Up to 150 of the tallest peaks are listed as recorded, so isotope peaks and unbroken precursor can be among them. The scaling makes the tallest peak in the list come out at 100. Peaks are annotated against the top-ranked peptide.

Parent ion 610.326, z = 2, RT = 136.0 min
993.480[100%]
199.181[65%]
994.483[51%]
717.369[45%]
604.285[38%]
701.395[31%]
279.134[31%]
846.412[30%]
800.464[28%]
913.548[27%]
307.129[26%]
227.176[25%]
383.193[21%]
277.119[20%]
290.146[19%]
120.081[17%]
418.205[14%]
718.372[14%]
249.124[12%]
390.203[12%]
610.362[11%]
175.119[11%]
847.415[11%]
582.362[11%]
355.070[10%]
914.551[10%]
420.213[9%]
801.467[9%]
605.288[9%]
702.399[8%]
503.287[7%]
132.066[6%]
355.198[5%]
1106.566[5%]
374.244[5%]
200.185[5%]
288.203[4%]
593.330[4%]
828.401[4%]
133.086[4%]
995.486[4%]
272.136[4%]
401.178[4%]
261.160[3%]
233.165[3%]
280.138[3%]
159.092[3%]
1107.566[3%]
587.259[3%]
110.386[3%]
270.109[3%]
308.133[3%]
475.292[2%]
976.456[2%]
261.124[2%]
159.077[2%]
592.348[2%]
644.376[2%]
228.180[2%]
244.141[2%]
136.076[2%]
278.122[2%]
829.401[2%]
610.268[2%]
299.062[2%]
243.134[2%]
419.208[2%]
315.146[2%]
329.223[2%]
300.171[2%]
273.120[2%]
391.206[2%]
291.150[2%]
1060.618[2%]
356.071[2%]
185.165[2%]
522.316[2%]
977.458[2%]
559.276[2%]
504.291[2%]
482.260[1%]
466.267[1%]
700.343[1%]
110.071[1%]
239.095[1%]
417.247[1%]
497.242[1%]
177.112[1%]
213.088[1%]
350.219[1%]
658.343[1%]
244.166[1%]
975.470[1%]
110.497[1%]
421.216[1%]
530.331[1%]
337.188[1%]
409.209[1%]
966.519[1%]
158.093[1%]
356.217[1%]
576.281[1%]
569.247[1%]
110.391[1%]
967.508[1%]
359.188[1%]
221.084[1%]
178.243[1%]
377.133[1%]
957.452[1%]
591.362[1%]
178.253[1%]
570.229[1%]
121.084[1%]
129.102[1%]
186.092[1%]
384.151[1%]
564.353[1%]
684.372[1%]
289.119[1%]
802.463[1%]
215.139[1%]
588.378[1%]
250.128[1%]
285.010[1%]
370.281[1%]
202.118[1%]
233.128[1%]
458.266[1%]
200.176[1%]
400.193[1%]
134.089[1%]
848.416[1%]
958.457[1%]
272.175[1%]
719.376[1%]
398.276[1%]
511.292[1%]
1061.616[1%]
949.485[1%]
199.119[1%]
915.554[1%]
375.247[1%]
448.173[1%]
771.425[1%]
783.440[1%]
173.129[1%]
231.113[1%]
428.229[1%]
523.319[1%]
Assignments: 175.119 y1 +R; 290.146 y2 +D; 418.205 y3 +Q; 604.285 y4 +W; 717.369 y5 +L; 359.188 y5^2; 846.412 y6 +E; 993.480 y7 +F; 497.242 y7^2; 1106.566 y8 +I; 227.176 b2 +LI; 374.244 b3 +F; 503.287 b4 +E; 158.093 y1-17; 272.136 y2-18; 273.120 y2-17; 400.193 y3-18; 401.178 y3-17; 587.259 y4-17; 700.343 y5-17; 828.401 y6-18; 975.470 y7-18; 976.456 y7-17; 199.181 a2; 475.292 a4; 215.139 internal EL-28; 233.165 internal IF-28; 243.134 internal EL; 249.124 internal FE-28; 261.160 internal IF; 272.175 internal LW-28; 277.119 internal FE; 300.171 internal LW; 315.146 internal WQ; 390.203 internal IFE; 428.229 internal LWQ; 576.281 internal FELW; 120.081 imm. F; 159.092 imm. W; 121.084 imm. F 13C; 200.185 a2 13C; 228.180 b2 13C; 250.128 internal FE-28 13C; 278.122 internal FE 13C; 291.150 y2 13C; 375.247 b3 13C; 391.206 internal IFE 13C; 419.208 y3 13C; 504.291 b4 13C; 605.288 y4 13C; 718.372 y5 13C; 719.376 y5 13C2; 829.401 y6-18 13C; 847.415 y6 13C; 848.416 y6 13C2; 977.458 y7-17 13C; 994.483 y7 13C; 995.486 y7 13C2; 1107.566 y8 13C
Top hit: LIFELWQDR
Estimated probability: 0.99
Modifications: none | Theoretical neutral mass: 1218.6397 Da | Bond coverage: 8 of 8 | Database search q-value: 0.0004 | Protein: 2-phosphoxylose phosphatase 1 (PXYLP1, Q8TE99) | Taxon: Homo sapiens | Residues whose order the peaks leave open: none

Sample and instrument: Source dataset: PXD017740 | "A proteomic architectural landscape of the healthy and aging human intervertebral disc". Biological source: Homo sapiens. Conditions of this sample: material: intervertebral disc; extract: 4M guanidine hydrochloride extract, tryptic peptides; fraction: high pH reversed-phase fraction 2. Enzyme used for proteolysis: trypsin. How were the spectra acquired? On Orbitrap Fusion Lumos, using HCD.